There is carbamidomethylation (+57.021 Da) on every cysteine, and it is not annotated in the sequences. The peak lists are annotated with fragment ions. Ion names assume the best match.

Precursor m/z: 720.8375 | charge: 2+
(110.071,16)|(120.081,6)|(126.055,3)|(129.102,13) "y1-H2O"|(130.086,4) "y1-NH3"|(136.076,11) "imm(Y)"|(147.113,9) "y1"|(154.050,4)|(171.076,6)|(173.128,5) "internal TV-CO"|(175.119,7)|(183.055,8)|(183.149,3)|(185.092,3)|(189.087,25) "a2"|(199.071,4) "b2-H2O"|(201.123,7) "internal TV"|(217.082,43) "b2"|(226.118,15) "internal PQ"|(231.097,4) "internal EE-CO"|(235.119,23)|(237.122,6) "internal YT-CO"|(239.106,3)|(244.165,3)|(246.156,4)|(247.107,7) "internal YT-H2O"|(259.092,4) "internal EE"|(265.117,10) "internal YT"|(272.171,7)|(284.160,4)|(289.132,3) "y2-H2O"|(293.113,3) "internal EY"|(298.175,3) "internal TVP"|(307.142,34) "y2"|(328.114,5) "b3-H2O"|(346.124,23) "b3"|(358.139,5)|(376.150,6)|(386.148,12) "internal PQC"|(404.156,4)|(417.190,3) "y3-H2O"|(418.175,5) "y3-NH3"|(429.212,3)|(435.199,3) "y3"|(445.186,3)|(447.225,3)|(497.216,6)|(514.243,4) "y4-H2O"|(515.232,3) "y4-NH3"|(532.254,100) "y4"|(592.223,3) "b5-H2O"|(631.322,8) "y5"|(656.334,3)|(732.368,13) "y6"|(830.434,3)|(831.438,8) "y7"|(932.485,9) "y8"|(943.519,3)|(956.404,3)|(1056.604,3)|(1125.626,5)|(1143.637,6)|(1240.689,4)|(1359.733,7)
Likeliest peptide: SEEYTVTVPQCK (prob. 0.99)
Modifications: only the fixed ones; Elemental formula: C61H97N15O23S; Precursor error: +0.1 ppm; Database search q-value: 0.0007; Observed mass: 1439.660 Da

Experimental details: Organisms in this study: Spodoptera frugiperda and Trichoplusia ni. Cleaved with trypsin. The software merged each recognised isotope cluster into one peak at charge 1.